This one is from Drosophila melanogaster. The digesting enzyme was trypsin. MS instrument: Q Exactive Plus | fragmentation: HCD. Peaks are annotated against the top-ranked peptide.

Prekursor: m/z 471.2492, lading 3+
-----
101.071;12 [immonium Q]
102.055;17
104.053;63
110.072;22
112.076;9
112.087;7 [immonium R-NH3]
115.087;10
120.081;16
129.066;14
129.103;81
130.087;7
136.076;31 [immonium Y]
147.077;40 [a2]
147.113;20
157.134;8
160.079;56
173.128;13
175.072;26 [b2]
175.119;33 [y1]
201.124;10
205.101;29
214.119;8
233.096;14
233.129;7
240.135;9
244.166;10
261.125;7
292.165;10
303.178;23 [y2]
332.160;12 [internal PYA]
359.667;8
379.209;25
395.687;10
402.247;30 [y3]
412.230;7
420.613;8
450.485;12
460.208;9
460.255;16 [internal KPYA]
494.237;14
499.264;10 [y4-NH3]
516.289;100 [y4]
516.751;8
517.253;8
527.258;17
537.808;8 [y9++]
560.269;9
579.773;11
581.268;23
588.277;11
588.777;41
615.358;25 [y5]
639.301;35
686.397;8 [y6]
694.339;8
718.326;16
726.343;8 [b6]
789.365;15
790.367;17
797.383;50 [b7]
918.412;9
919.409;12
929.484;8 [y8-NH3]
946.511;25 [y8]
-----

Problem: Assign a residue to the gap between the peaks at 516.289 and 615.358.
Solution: Difference 99.069, in line with valine (V) (residue mass 99.068).

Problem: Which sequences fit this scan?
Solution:
#1 SSYKPYAVNVQR (99%)

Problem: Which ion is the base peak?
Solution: The annotation at m/z 516.289 is y4, which stands for the last 4 residues (NVQR), charge 1+.